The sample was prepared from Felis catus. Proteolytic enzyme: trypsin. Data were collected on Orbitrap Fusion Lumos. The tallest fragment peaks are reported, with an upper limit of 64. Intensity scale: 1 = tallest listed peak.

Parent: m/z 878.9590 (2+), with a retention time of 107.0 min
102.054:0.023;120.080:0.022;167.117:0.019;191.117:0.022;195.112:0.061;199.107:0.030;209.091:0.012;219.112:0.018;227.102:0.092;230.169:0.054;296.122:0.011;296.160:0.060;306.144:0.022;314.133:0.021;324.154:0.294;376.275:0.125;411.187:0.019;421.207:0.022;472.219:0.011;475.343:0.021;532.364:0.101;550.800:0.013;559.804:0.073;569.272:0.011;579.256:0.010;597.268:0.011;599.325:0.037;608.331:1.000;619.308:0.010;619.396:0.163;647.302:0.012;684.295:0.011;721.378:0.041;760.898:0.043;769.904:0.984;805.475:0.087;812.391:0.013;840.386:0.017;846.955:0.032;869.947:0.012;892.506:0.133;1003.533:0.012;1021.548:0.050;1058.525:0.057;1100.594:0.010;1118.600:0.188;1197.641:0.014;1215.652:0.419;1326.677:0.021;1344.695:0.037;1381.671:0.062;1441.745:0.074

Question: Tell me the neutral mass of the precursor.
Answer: 1755.903 Da, calculated as (m/z − 1.00728) × 2.

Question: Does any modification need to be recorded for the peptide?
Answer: Yes; a TMT 6/10/11-plex tag on K14.

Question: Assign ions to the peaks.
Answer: y1 376.275; y2 475.343; y3 532.364; y4 619.396; y5 805.475; y6 892.506; y7 1021.548; y8 1118.600; y8(2+) 559.804; y9 1215.652; y9(2+) 608.331; y10 1344.695; y11 1441.745; y11(2+) 721.378; y12(2+) 769.904; b2 219.112; y7-18 1003.533; y8-18 1100.594; y8-18(2+) 550.800; y9-18 1197.641; y9-18(2+) 599.325; y10-18 1326.677; y12-18(2+) 760.898; a2 191.117; p-18(2+) 869.947; internal PP-28 167.117; internal PP 195.112; internal PE-28 199.107; internal PE-18 209.091; internal PE 227.102; internal PES-18 296.122; internal PPE-18 306.144; internal PES 314.133; internal PPE 324.154; internal PPES 411.187; internal PPEP 421.207; internal PPESW 597.268; internal PPEPPE 647.302; internal PPESWS 684.295; immonium E 102.054; immonium F 120.080; cleaved tag 230.169

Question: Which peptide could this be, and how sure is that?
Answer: {"FAPPEPPESWSGVK(tmt)": "firm"}

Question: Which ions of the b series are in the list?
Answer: b2.

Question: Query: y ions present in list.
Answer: y1, y2, y3, y4, y5, y6, y7, y8, y9, y10, y11 and y12.

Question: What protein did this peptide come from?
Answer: Carboxylic ester hydrolase (CES2, A0ABI7W7D5), residues 92 to 105.

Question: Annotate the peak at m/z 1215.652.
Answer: The signal at m/z 1215.652 is annotated y9: the last 9 residues (PPESWSGVK), charge 1+.